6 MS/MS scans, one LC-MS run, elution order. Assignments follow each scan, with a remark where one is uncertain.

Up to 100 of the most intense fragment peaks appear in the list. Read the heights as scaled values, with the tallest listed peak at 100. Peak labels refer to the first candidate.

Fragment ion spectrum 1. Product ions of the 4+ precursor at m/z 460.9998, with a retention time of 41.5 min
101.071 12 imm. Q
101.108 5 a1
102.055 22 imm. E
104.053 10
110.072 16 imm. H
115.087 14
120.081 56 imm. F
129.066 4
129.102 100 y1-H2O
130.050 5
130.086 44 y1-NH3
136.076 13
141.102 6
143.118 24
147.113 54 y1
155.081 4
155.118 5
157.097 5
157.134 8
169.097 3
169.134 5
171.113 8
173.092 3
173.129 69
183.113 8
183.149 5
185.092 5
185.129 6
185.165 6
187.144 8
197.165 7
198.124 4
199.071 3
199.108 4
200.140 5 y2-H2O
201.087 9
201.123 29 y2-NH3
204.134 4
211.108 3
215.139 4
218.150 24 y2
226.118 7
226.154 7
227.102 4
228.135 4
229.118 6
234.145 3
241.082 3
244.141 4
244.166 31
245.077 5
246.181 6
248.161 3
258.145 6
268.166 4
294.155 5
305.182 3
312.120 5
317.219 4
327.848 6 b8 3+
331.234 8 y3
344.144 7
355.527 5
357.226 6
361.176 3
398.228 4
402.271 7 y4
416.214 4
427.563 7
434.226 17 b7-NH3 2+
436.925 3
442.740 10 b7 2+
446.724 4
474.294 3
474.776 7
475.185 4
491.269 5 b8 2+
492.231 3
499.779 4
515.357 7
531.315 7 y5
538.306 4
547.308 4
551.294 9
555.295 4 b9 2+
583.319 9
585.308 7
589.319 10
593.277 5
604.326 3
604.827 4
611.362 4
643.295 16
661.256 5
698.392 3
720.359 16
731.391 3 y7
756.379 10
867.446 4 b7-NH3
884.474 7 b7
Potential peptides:
  KLFSRHDPQAEEALAK selected as M+1	0.99
Taxon: Mus musculus
Residues whose order the peaks leave open: K1-D7, A10-E11

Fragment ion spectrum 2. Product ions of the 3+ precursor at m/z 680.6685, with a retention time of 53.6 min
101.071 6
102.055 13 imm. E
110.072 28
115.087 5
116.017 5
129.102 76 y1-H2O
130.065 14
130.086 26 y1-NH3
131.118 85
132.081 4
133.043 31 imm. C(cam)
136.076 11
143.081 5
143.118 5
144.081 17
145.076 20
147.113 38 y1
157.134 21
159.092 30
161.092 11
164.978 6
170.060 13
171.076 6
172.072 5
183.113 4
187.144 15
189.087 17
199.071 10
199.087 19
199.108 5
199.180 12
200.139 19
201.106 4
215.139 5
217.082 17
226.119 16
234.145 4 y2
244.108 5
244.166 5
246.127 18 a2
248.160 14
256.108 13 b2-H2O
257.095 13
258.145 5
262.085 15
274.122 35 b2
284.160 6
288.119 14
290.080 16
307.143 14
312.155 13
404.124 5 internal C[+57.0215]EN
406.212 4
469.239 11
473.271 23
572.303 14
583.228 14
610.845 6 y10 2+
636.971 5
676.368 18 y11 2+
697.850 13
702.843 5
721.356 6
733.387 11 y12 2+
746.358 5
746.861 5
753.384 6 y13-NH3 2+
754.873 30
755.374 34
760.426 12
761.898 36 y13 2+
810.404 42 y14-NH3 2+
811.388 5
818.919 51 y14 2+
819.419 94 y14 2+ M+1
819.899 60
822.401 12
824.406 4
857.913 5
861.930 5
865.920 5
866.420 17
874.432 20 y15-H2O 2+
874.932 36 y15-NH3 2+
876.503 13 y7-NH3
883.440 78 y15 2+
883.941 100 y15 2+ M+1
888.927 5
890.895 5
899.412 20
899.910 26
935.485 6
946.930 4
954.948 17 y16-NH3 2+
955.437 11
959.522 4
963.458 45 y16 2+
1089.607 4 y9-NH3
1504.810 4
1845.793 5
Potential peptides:
  LC[+57.0215]ENGNMNNVVTRRFSK selected as M+1	0.99
Taxon: Mus musculus
Residues whose order the peaks leave open: N8-F15

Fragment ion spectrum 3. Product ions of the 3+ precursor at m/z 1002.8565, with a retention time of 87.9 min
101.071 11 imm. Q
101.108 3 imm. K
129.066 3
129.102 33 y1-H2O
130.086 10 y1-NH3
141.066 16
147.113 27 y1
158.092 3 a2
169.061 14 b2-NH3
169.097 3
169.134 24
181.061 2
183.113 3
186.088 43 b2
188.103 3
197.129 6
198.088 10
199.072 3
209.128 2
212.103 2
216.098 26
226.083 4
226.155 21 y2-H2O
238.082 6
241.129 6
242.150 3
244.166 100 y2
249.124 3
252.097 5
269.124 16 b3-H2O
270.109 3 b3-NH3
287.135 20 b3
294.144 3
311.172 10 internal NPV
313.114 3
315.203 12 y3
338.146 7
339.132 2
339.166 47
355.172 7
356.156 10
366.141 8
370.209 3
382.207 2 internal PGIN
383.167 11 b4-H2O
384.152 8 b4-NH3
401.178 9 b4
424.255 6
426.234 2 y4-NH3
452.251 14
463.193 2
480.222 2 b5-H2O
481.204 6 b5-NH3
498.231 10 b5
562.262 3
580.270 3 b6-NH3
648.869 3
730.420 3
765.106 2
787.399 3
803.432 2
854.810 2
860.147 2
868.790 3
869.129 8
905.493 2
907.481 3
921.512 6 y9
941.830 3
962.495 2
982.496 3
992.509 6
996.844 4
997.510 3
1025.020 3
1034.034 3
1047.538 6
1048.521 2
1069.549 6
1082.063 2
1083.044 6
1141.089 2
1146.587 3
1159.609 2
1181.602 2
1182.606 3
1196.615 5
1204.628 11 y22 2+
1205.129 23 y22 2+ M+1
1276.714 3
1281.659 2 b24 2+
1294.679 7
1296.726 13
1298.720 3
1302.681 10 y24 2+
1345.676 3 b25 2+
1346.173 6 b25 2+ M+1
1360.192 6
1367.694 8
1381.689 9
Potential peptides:
  ANTNPVPC[+57.0215]GLTARETFPRTPPGINQAPK selected as M+2	0.90
Taxon: Mus musculus
Residues whose order the peaks leave open: A1-N2, P7-T19, P20-N24

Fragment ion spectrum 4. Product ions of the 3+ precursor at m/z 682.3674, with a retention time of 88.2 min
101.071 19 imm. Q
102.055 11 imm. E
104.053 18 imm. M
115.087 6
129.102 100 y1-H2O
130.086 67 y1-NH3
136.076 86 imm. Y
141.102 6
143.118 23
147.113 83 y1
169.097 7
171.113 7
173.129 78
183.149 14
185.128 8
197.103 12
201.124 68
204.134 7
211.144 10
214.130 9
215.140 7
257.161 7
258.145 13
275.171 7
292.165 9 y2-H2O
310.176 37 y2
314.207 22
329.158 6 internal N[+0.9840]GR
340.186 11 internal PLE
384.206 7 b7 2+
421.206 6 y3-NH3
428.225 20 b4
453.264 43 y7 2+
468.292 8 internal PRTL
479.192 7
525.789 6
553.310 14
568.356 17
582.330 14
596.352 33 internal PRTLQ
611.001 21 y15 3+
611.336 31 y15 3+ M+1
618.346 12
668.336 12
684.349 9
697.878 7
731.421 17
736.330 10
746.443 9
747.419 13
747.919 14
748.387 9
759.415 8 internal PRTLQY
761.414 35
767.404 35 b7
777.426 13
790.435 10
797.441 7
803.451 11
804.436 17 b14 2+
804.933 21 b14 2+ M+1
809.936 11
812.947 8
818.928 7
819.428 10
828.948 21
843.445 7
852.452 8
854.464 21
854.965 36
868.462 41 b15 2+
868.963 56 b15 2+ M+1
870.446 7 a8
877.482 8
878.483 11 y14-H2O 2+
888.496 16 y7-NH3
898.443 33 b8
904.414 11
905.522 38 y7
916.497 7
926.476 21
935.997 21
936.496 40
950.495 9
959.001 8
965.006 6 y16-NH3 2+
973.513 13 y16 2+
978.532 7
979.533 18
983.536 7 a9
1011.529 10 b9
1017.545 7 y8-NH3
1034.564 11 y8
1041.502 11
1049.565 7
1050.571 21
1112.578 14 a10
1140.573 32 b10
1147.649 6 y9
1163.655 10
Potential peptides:
  VN[+0.9840]GRPLEMIEPRTLQYK	0.90
Taxon: Mus musculus
Residues whose order the peaks leave open: G3-R4, P5-E7, P11-L14

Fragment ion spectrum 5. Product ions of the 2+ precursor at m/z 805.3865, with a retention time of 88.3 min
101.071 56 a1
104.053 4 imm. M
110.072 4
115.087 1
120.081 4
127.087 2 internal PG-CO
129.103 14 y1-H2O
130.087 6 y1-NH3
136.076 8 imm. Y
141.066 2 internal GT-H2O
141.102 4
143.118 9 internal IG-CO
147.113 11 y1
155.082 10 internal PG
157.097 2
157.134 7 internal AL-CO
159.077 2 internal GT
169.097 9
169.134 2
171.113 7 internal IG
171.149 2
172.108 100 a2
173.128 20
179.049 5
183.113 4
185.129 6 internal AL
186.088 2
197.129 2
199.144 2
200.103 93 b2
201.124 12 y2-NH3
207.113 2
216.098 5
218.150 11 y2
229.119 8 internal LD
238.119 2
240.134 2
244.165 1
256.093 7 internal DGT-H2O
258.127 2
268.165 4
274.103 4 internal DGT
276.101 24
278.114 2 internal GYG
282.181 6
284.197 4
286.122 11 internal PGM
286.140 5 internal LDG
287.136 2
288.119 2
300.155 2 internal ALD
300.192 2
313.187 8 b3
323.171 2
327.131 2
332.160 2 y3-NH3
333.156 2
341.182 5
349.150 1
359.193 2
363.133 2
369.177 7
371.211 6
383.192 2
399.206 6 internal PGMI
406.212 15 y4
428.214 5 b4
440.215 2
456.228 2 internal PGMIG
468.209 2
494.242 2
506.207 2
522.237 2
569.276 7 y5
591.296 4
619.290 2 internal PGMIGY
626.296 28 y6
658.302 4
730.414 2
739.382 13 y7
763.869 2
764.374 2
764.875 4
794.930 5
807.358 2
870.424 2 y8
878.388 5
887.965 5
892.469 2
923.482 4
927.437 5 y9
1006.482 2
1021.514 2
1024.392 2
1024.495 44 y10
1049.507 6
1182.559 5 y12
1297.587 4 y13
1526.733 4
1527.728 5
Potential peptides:
  [+57.0215]-AALDGTPGMIGYGMAK	0.70

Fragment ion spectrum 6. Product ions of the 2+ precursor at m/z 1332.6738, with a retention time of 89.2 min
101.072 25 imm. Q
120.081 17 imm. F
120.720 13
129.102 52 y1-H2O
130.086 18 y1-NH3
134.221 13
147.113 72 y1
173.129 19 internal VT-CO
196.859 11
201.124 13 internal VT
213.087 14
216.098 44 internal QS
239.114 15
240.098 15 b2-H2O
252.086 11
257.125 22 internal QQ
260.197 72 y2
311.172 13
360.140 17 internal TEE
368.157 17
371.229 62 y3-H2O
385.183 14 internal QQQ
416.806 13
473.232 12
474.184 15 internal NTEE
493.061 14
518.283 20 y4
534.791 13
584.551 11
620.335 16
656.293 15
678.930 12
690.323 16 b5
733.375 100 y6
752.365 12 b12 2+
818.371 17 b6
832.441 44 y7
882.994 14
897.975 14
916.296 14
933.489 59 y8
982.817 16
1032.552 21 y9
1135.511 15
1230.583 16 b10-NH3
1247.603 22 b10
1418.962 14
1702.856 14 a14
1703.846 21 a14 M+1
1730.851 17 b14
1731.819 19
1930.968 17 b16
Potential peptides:
  EQFERQSQTLQQQVTVNTEELK selected as M+1	0.99
Taxon: Mus musculus
Residues whose order the peaks leave open: E1-R5, S7-L10, N17-T18

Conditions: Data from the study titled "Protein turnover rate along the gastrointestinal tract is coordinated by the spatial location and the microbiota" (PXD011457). The sample material stems from Mus musculus. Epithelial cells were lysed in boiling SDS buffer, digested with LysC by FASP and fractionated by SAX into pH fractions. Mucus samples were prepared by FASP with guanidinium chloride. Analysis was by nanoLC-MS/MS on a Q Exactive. The fragmentation method was HCD.